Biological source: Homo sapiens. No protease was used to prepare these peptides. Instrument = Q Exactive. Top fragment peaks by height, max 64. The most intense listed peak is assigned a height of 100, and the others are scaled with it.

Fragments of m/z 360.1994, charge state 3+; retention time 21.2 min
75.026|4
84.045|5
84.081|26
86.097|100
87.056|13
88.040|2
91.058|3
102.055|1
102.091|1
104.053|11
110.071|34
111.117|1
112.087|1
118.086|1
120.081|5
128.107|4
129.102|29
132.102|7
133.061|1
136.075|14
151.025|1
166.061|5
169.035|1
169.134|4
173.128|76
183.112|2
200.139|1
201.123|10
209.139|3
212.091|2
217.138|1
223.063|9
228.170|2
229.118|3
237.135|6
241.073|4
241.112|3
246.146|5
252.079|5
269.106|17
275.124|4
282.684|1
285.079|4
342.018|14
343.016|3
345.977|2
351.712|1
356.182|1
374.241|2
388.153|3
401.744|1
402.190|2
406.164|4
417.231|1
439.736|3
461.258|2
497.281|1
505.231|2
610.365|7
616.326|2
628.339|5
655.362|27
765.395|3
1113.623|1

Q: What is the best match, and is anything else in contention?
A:
1. SLMHHVKNI - high

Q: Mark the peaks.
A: {"K-NH3 immonium": 84.08, "L/I immonium": 86.10, "N immonium": 87.06, "M immonium": 104.05, "H immonium": 110.07, "y1+": 132.10, "a2+": 173.13, "b2-H2O+": 183.11, "b2+": 201.12, "int. HV-CO": 209.14, "int. VK": 228.17, "y2-NH3+": 229.12, "int. HV": 237.14, "int. MH-CO": 241.11, "y2+": 246.15, "int. MH": 269.11, "int. HH": 275.12, "y3+": 374.24, "int. MHH": 406.16, "b7++": 417.23, "y7++": 439.74, "int. MHHV": 505.23, "y5+": 610.37}

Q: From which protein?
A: DNA repair endonuclease XPF (ERCC4, Q92889), residues 865 to 873.

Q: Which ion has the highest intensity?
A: The ion L/I immonium accounts for m/z 86.097: the immonium ion of leucine or isoleucine.

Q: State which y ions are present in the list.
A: y1, y2, y3, y5 and y7.

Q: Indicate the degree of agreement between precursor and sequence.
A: Using the theoretical m/z of 360.1991, one obtains an error of +1.0 ppm.